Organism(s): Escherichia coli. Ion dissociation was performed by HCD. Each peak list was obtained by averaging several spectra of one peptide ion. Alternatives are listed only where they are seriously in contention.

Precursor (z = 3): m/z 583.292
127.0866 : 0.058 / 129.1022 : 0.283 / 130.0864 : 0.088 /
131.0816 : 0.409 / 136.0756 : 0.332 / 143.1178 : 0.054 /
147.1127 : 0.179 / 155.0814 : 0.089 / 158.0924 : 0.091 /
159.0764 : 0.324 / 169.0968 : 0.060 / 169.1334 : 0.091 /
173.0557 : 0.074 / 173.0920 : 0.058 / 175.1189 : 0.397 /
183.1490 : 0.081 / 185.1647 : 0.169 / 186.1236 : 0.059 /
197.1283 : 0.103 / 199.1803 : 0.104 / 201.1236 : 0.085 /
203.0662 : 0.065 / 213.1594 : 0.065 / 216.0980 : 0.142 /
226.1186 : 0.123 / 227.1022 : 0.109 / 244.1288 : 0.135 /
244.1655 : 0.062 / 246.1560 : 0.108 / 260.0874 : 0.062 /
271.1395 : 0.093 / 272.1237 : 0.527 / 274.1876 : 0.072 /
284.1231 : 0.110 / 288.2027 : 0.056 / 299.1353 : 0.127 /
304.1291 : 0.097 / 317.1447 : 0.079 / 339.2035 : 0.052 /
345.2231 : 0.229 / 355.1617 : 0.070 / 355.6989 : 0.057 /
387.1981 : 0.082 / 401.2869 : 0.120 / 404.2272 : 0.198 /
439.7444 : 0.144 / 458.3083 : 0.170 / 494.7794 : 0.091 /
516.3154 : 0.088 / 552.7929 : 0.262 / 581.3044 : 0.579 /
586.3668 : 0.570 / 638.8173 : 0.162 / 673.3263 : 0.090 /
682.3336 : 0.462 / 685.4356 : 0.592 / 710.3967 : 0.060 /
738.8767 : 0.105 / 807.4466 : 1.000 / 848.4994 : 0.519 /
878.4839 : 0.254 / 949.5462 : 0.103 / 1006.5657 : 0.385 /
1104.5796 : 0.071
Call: GDVISDGPEAPH[Carbamidomethyl]DILR
Confidence: firm, 98%
Elemental formula: C74H118N22O27 | Intensity explained: 50%
Fragment annotation:
175.1189: y1
288.2027: y2
401.2869: y3
516.3154: y4
710.3967: y5
355.6989: y5^2+
807.4466: y6
404.2272: y6^2+
878.4839: y7
439.7444: y7^2+
1104.5796: y9
552.7929: y9^2+
581.3044: y10^2+
638.8173: y11^2+
682.3336: y12^2+
738.8767: y13^2+
173.0557: b2
272.1237: b3
158.0924: y1-NH3
673.3263: y12-H2O^2+
244.1288: a3
127.0866: internal GP-CO
155.0814: internal GP
169.0968: internal AP
185.1647: internal VI-CO
201.1236: internal IS
203.0662: internal SD
213.1594: internal VI
227.1022: internal PE
260.0874: internal SDG
284.1231: internal GPE
355.1617: internal GPEA